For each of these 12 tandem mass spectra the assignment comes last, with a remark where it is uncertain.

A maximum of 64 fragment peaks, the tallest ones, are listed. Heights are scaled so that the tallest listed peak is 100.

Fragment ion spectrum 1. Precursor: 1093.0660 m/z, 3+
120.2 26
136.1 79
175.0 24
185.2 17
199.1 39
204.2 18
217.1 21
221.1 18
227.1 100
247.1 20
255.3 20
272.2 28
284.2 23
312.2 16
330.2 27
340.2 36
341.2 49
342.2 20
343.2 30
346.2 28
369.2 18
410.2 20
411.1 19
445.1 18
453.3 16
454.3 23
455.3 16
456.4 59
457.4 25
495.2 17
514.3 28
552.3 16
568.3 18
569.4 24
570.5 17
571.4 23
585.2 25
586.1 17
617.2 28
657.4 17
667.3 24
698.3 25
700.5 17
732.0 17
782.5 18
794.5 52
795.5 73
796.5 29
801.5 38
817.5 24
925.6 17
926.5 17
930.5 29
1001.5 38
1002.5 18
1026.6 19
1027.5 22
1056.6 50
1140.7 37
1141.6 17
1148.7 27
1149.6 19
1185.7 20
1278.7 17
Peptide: TDSTHS[Phospho]SNESEYTFS[Phospho]S[Phospho]EFAETEDIAPR [0.15]; alternatively TDSTHS[Phospho]SNESEYT[Phospho]FSS[Phospho]EFAETEDIAPR [0.10]; alternatively TDSTHS[Phospho]SNESEYT[Phospho]FS[Phospho]SEFAETEDIAPR [0.10]; alternatively TDS[Phospho]THSSNESEYT[Phospho]FS[Phospho]SEFAETEDIAPR [0.10]; alternatively something else [0.55]
The site of the modification is ambiguous.
Labelled peaks, taking the likeliest candidate:
120.2 26 imm. F
136.1 79 imm. Y
175.0 24 y1
185.2 17 ?
199.1 39 b2-H2O
204.2 18 ?
217.1 21 b2
221.1 18 ?
227.1 100 ?
247.1 20 ?
255.3 20 ?
272.2 28 y2
284.2 23 ?
312.2 16 ?
330.2 27 ?
340.2 36 ?
341.2 49 ?
342.2 20 ?
343.2 30 y3
346.2 28 ?
369.2 18 ?
410.2 20 ?
411.1 19 ?
445.1 18 ?
453.3 16 ?
454.3 23 ?
455.3 16 ?
456.4 59 y4
457.4 25 ?
495.2 17 ?
514.3 28 a5
552.3 16 ?
568.3 18 ?
569.4 24 ?
570.5 17 ?
571.4 23 y5
585.2 25 ?
586.1 17 ?
617.2 28 ?
657.4 17 ?
667.3 24 ?
698.3 25 b7-H3PO4
700.5 17 y6
732.0 17 ?
782.5 18 ?
794.5 52 ?
795.5 73 ?
796.5 29 ?
801.5 38 y7
817.5 24 ?
925.6 17 ?
926.5 17 ?
930.5 29 y8
1001.5 38 y9
1002.5 18 y9 isotope
1026.6 19 ?
1027.5 22 y17-H3PO4^2+
1056.6 50 b17-H2O^2+
1140.7 37 ?
1141.6 17 ?
1148.7 27 y10
1149.6 19 y10 isotope
1185.7 20 ?
1278.7 17 ?

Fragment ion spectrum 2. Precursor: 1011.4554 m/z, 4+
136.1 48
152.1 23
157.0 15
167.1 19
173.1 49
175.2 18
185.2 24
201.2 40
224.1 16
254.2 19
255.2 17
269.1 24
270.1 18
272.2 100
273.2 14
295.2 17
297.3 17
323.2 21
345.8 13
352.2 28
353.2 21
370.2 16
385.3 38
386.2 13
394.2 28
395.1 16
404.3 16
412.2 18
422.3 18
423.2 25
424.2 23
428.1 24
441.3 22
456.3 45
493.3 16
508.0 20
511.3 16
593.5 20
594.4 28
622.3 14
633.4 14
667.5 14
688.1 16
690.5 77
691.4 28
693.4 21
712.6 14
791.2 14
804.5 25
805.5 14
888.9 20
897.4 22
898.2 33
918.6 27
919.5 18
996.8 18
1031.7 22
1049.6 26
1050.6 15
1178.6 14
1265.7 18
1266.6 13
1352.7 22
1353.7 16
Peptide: none found

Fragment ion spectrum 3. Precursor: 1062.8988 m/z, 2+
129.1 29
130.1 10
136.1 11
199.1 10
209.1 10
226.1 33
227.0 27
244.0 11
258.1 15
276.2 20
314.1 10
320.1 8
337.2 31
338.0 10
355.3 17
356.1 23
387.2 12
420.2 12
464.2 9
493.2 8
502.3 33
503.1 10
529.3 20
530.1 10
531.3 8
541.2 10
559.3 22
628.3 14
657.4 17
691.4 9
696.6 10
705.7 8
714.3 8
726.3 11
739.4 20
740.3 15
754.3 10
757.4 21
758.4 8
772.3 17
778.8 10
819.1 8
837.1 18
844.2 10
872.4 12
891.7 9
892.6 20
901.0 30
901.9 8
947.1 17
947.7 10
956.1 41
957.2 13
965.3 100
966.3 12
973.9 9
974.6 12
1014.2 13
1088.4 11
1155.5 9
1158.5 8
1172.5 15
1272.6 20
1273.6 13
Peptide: KPESSKDS[Phospho]SEDES[Phospho]GPEEK [0.65]; alternatively KPES[Phospho]SKDSSEDES[Phospho]GPEEK [0.15]; alternatively KPESS[Phospho]KDSSEDES[Phospho]GPEEK [0.10]; alternatively KPESSKDSS[Phospho]EDES[Phospho]GPEEK [0.05]
The site of the modification is ambiguous.
Labelled peaks, taking the likeliest candidate:
129.1 29 y1-H2O
130.1 10 ?
136.1 11 ?
199.1 10 ?
209.1 10 b2-NH3
226.1 33 b2
227.0 27 ?
244.0 11 ?
258.1 15 y2-H2O
276.2 20 y2
314.1 10 ?
320.1 8 ?
337.2 31 b3-H2O
338.0 10 ?
355.3 17 b3
356.1 23 ?
387.2 12 y3-H2O
420.2 12 ?
464.2 9 ?
493.2 8 ?
502.3 33 y4
503.1 10 ?
529.3 20 b5
530.1 10 ?
531.3 8 ?
541.2 10 y5-H2O or y9-H2O^2+
559.3 22 y5
628.3 14 y6-H3PO4
657.4 17 b6
691.4 9 ?
696.6 10 ?
705.7 8 ?
714.3 8 ?
726.3 11 y6
739.4 20 ?
740.3 15 ?
754.3 10 b7-H2O
757.4 21 y7-H3PO4
758.4 8 y7-H3PO4 isotope
772.3 17 b7
778.8 10 ?
819.1 8 ?
837.1 18 ?
844.2 10 ?
872.4 12 y8-H3PO4
891.7 9 ?
892.6 20 ?
901.0 30 ?
901.9 8 ?
947.1 17 ?
947.7 10 ?
956.1 41 ?
957.2 13 ?
965.3 100 ?
966.3 12 ?
973.9 9 ?
974.6 12 ?
1014.2 13 precursor-H3PO4^2+
1088.4 11 y10-H3PO4
1155.5 9 b10
1158.5 8 ?
1172.5 15 b11-H3PO4
1272.6 20 ?
1273.6 13 ?

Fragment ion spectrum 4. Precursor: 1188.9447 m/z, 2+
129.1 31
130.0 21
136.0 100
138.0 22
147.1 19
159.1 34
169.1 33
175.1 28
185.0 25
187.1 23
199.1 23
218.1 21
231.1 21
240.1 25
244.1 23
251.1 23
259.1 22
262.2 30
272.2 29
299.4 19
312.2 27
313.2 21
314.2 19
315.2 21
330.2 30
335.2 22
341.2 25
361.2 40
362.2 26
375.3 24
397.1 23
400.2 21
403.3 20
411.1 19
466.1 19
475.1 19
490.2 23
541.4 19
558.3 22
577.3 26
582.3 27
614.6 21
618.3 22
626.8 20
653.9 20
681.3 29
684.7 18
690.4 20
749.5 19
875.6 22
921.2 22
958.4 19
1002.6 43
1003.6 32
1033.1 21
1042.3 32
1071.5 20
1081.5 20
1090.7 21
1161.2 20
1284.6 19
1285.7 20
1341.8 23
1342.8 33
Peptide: not identified

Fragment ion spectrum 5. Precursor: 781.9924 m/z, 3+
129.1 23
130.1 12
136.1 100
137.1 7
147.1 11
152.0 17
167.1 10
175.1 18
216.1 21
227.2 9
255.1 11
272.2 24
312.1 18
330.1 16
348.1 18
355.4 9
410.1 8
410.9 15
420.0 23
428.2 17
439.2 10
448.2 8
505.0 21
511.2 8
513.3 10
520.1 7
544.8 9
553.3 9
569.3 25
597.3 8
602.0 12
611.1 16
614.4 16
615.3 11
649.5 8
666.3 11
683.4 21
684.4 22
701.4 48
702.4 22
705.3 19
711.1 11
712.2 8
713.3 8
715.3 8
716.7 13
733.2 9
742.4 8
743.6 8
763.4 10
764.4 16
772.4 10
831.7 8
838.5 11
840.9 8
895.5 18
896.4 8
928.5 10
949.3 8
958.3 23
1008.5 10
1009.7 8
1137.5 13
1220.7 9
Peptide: TNSS[Phospho]DSERS[Phospho]PDLGHSTQIPR [0.50]; alternatively TNS[Phospho]SDSERS[Phospho]PDLGHSTQIPR [0.30]; alternatively TNSSDS[Phospho]ERS[Phospho]PDLGHSTQIPR [0.05]
The site of the modification is ambiguous.
Labelled peaks, taking the likeliest candidate:
129.1 23 ?
130.1 12 ?
136.1 100 ?
137.1 7 ?
147.1 11 ?
152.0 17 ?
167.1 10 ?
175.1 18 y1
216.1 21 b2
227.2 9 ?
255.1 11 y2-NH3
272.2 24 y2
312.1 18 ?
330.1 16 ?
348.1 18 ?
355.4 9 ?
410.1 8 ?
410.9 15 ?
420.0 23 y7^2+
428.2 17 ?
439.2 10 ?
448.2 8 y8^2+
505.0 21 y9^2+
511.2 8 ?
513.3 10 y4
520.1 7 ?
544.8 9 ?
553.3 9 ?
569.3 25 ?
597.3 8 y5-NH3
602.0 12 ?
611.1 16 y11^2+ or b10^2+
614.4 16 y5
615.3 11 ?
649.5 8 ?
666.3 11 ?
683.4 21 y6-H2O
684.4 22 y6-NH3
701.4 48 y6
702.4 22 y6 isotope
705.3 19 ?
711.1 11 ?
712.2 8 ?
713.3 8 ?
715.3 8 ?
716.7 13 ?
733.2 9 ?
742.4 8 ?
743.6 8 ?
763.4 10 y13-H2O^2+
764.4 16 ?
772.4 10 y13^2+
831.7 8 y15-H3PO4^2+
838.5 11 y7
840.9 8 ?
895.5 18 y8
896.4 8 y8 isotope
928.5 10 ?
949.3 8 ?
958.3 23 ?
1008.5 10 y9
1009.7 8 y9 isotope
1137.5 13 ?
1220.7 9 y11

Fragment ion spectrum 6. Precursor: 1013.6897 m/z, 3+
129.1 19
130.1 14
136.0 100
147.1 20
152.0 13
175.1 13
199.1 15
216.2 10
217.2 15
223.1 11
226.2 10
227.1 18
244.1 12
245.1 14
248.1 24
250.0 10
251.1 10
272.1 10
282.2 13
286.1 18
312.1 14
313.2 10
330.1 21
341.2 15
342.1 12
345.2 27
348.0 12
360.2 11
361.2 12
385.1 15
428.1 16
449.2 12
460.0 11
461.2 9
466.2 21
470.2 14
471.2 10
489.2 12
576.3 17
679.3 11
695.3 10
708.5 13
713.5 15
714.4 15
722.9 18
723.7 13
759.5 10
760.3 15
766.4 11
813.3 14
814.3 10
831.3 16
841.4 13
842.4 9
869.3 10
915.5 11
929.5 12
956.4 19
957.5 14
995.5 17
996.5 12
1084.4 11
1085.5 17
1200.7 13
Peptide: none found

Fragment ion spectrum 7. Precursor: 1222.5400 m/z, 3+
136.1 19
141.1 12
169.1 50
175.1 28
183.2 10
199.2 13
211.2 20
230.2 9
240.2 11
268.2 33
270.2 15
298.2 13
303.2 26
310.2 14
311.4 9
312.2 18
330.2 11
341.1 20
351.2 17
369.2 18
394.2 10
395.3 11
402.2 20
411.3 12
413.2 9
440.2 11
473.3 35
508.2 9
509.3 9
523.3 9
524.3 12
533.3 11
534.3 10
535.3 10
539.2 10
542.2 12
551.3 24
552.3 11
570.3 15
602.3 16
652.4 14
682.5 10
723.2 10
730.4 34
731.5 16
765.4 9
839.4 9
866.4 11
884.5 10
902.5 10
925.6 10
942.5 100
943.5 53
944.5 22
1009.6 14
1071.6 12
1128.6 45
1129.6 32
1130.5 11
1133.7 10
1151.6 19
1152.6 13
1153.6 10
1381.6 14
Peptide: no confident match

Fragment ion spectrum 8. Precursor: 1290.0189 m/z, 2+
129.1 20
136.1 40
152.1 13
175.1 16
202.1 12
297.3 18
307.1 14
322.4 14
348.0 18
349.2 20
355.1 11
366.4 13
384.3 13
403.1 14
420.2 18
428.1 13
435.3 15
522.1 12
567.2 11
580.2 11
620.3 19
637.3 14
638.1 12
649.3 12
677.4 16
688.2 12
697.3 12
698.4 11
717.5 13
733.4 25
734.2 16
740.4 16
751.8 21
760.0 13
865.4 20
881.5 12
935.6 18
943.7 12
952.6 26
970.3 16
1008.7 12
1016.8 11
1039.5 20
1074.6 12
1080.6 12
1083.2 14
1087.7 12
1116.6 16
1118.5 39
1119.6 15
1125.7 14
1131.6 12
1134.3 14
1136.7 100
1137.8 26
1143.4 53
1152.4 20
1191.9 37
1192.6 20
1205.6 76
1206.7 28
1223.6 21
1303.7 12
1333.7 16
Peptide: SNS[Phospho]TETLS[Phospho]PAKS[Phospho]PSSSTGSIASSR [0.20]; alternatively SNS[Phospho]T[Phospho]ETLSPAKS[Phospho]PSSSTGSIASSR [0.20]; alternatively SNST[Phospho]ETLS[Phospho]PAKS[Phospho]PSSSTGSIASSR [0.15]; alternatively SNS[Phospho]TET[Phospho]LSPAKS[Phospho]PSSSTGSIASSR [0.15]; alternatively something else [0.30]
The site of the modification is ambiguous.
Labelled peaks, taking the likeliest candidate:
129.1 20 ?
136.1 40 ?
152.1 13 ?
175.1 16 y1
202.1 12 b2
297.3 18 ?
307.1 14 ?
322.4 14 ?
348.0 18 ?
349.2 20 y3
355.1 11 ?
366.4 13 ?
384.3 13 ?
403.1 14 ?
420.2 18 y4
428.1 13 ?
435.3 15 ?
522.1 12 ?
567.2 11 ?
580.2 11 ?
620.3 19 y6
637.3 14 ?
638.1 12 ?
649.3 12 ?
677.4 16 y7
688.2 12 ?
697.3 12 ?
698.4 11 ?
717.5 13 ?
733.4 25 ?
734.2 16 ?
740.4 16 ?
751.8 21 ?
760.0 13 ?
865.4 20 y9
881.5 12 ?
935.6 18 ?
943.7 12 ?
952.6 26 y10
970.3 16 ?
1008.7 12 ?
1016.8 11 ?
1039.5 20 y11
1074.6 12 ?
1080.6 12 b20^2+
1083.2 14 ?
1087.7 12 ?
1116.6 16 ?
1118.5 39 y12-H2O
1119.6 15 y12-H2O isotope
1125.7 14 ?
1131.6 12 ?
1134.3 14 ?
1136.7 100 y12
1137.8 26 y12 isotope
1143.4 53 ?
1152.4 20 ?
1191.9 37 ?
1192.6 20 ?
1205.6 76 y13-H3PO4
1206.7 28 y13-H3PO4 isotope
1223.6 21 ?
1303.7 12 ?
1333.7 16 y14-H3PO4

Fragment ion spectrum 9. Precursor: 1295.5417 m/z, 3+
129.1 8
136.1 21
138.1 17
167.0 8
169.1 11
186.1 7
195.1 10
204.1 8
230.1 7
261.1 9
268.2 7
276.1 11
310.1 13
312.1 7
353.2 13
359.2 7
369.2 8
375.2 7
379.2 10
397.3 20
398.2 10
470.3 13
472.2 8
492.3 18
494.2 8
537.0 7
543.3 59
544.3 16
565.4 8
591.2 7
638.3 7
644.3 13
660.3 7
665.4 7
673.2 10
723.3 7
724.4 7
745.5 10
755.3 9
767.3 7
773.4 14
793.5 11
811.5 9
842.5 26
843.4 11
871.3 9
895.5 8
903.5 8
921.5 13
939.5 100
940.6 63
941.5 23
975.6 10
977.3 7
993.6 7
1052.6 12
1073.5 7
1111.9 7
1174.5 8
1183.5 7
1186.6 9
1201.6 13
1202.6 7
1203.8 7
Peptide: unknown

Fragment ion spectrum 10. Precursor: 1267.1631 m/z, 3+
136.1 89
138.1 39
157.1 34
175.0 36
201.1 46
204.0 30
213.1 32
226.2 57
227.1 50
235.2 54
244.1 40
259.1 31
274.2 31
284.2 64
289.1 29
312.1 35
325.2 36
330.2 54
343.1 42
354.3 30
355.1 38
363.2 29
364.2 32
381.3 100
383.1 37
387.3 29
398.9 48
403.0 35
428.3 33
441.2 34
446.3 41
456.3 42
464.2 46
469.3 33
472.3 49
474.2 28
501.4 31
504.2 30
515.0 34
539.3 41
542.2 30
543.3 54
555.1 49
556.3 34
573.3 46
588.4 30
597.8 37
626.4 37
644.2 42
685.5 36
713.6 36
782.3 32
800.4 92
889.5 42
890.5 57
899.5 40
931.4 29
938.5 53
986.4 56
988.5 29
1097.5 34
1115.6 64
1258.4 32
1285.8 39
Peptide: no reliable match

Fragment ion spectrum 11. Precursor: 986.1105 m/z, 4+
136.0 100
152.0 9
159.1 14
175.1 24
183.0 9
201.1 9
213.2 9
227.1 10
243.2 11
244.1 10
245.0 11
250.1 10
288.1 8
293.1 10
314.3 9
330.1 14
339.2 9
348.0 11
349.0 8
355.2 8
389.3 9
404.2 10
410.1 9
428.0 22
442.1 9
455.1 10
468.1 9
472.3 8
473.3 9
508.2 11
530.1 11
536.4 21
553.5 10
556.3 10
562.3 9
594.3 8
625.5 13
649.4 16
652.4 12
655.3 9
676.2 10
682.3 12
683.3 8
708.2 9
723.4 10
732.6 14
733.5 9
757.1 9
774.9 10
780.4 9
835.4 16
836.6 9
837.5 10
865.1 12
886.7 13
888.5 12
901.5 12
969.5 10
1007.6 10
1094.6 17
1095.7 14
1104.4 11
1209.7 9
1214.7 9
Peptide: no peptide assigned

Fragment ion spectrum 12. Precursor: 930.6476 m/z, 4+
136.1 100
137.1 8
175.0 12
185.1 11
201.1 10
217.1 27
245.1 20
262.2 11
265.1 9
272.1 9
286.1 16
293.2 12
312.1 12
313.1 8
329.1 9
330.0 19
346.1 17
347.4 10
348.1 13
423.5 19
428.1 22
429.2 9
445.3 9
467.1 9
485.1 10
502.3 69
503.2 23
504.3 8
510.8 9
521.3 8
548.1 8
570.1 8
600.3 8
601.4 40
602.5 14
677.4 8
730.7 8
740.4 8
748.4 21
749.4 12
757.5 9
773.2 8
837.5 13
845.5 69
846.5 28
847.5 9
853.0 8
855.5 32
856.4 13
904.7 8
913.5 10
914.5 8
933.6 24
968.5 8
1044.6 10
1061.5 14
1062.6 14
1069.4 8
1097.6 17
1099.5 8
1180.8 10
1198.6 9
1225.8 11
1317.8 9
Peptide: ERPPFIDLETFNAGS[Phospho]DAGS[Phospho]DSEYESPFVGVGNR [0.35]; alternatively ERPPFIDLETFNAGS[Phospho]DAGSDS[Phospho]EYESPFVGVGNR [0.25]; alternatively ERPPFIDLETFNAGSDAGS[Phospho]DS[Phospho]EYESPFVGVGNR [0.10]; alternatively something else [0.30]
The site of the modification is ambiguous.
Labelled peaks, taking the likeliest candidate:
136.1 100 imm. Y
137.1 8 ?
175.0 12 y1
185.1 11 ?
201.1 10 ?
217.1 27 ?
245.1 20 ?
262.2 11 ?
265.1 9 ?
272.1 9 y2-NH3
286.1 16 b2
293.2 12 ?
312.1 12 ?
313.1 8 ?
329.1 9 ?
330.0 19 ?
346.1 17 y3
347.4 10 ?
348.1 13 ?
423.5 19 ?
428.1 22 ?
429.2 9 ?
445.3 9 y4
467.1 9 ?
485.1 10 b8^2+
502.3 69 y5
503.2 23 y5 isotope
504.3 8 ?
510.8 9 ?
521.3 8 ?
548.1 8 ?
570.1 8 ?
600.3 8 b10^2+
601.4 40 y6
602.5 14 y6 isotope
677.4 8 y12^2+
730.7 8 ?
740.4 8 b6
748.4 21 y7
749.4 12 y7 isotope
757.5 9 ?
773.2 8 ?
837.5 13 ?
845.5 69 y8
846.5 28 y8 isotope
847.5 9 ?
853.0 8 y15-H2O^2+
855.5 32 b7
856.4 13 b7 isotope
904.7 8 ?
913.5 10 ?
914.5 8 ?
933.6 24 ?
968.5 8 b8
1044.6 10 ?
1061.5 14 y10
1062.6 14 ?
1069.4 8 ?
1097.6 17 b9
1099.5 8 ?
1180.8 10 ?
1198.6 9 b10
1225.8 11 ?
1317.8 9 ?

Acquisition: Material from Mus musculus was analysed. Instrument = Orbitrap Fusion Lumos. Expect fragment mass errors of up to 0.5 m/z.